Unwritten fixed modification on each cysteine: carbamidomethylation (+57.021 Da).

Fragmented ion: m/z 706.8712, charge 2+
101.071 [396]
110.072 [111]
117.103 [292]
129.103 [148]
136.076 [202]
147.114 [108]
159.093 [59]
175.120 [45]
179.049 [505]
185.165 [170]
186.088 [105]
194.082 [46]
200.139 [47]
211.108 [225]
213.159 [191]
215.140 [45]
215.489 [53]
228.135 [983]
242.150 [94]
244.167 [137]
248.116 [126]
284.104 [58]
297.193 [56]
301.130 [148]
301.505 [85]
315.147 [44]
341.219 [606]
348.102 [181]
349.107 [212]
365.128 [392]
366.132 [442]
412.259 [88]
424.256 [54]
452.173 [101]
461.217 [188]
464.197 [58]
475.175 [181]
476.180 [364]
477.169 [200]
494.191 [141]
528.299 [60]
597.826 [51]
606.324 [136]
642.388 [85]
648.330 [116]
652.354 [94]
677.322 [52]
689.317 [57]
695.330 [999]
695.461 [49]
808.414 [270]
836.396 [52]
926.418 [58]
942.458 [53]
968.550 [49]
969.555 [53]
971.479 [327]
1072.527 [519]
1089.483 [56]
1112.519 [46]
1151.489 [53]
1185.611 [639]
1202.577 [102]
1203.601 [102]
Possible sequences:
1) VQLTYLPHGCPK: confident
Modifications: only the fixed ones; Formula: C64H101N17O17S; Theoretical neutral mass: 1411.7282 Da; Precursor mass error: -0.3 ppm; Cleavages seen: 8 of 11; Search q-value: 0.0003; Neutral mass: 1411.728 Da; Residues the ladder does not order: V1-Q2, P7-H8, G9-C10
Peak assignments: 101.071 [Q immonium], 110.072 [H immonium], 129.103 [y(1)-H2O], 136.076 [Y immonium], 147.114 [y(1)], 200.139 [a(2)], 211.108 [b(2)-NH3], 215.140 [LT internal], 228.135 [b(2)], 242.150 [QL internal], 244.167 [y(2)], 341.219 [b(3)], 424.256 [b(4)-H2O], 452.173 [PHGC internal], 461.217 [y(4)], 648.330 [y(11)-H2O²⁺], 695.330 [y(6)], 808.414 [y(7)], 971.479 [y(8)], 1072.527 [y(9)], 1185.611 [y(10)]

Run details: Conditions of this sample: organism: Gallus gallus; fraction: high-pH fraction 7. The digest was prepared with trypsin. MS instrument: Q Exactive | fragmentation: HCD.